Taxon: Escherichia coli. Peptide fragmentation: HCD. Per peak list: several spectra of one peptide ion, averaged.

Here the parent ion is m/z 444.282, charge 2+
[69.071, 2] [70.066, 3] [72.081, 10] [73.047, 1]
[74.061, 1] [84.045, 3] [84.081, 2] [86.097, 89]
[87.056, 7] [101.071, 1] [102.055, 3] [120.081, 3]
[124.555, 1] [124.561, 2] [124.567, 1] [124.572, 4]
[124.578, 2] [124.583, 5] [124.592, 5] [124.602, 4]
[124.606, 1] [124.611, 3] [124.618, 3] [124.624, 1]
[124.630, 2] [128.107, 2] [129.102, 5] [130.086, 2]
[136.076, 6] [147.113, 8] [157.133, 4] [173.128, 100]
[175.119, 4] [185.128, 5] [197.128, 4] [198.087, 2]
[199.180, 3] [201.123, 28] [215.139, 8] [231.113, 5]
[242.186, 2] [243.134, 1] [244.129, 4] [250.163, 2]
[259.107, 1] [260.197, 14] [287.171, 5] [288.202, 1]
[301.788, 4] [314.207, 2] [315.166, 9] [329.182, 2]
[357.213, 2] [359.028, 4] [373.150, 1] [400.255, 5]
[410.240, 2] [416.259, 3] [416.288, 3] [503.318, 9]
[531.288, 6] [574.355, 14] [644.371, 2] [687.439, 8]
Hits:
1. SLIASGVIK (confidence 99%)
Formula: C40H74N10O12; Theoretical neutral mass: 886.5488 Da; Backbone bonds with an ion: 6 of 8; Protein match: Quinone oxidoreductase 1 (qorA, P28304); Order not fixed by the main ion series: S1-L2, G6-V7
Ions assigned:
y1	147.113
y2	260.197
y4	416.288
y5	503.318
y6	574.355
y7	687.439
b2	201.123
b3	314.207
y1-18	129.102
y1-17	130.086
y2-18	242.186
a2	173.128
int. IA-28	157.133
int. IA	185.128
int. SGV	244.129
int. ASGV	315.166
int. IASG	329.182
int. SGVI	357.213
V immonium	72.081
K-17 immonium	84.081
L/I immonium	86.097